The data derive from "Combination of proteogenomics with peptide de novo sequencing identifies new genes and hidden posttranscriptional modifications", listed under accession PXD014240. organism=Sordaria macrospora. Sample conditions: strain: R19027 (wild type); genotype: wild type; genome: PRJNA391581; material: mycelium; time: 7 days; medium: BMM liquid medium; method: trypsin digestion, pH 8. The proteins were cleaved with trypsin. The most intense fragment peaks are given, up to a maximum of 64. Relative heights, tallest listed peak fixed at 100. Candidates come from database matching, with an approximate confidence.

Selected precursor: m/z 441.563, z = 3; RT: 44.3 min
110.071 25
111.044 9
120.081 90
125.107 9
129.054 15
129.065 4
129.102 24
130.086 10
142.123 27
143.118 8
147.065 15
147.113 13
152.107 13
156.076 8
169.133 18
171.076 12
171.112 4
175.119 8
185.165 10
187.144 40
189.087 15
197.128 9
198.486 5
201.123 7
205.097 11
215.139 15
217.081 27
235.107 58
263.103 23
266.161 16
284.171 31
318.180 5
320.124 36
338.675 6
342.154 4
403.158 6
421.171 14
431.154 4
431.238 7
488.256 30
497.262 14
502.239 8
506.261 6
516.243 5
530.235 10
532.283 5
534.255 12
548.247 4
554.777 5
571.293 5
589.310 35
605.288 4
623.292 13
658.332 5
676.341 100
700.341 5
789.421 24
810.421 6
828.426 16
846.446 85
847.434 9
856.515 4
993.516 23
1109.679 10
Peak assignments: 110.07 imm. H, 120.08 imm. F, 129.10 y1-H2O, 130.09 y1-NH3, 143.12 internal-GL-CO, 147.11 y1, 171.08 internal-ST-H2O, 171.11 internal-GL, 187.14 a2, 189.09 internal-ST, 197.13 b2-H2O, 201.12 internal-LS, 205.10 internal-FG, 215.14 b2, 217.08 internal-TD, 235.11 internal-DF-CO, 263.10 internal-DF, 266.16 y2-H2O, 284.17 y2, 318.18 internal-FGL, 320.12 internal-DFG, 338.68 y6^2+, 342.15 internal-GFH, 421.17 internal-TDFG, 431.24 y3, 488.26 y4, 497.26 y9^2+, 506.26 a5, 516.24 b5-H2O, 534.26 b5, 554.78 y10^2+, 571.29 y5-H2O, 589.31 y5, 658.33 y6-H2O, 676.34 y6, 789.42 y7, 846.45 y8, 993.52 y9
Candidates:
  LTDFGLSTGFHK (prob. 0.99)
Elemental formula: C61H91N15O18; Backbone bonds with an ion: 10 of 11; Order not fixed by the main ion series: L1-T2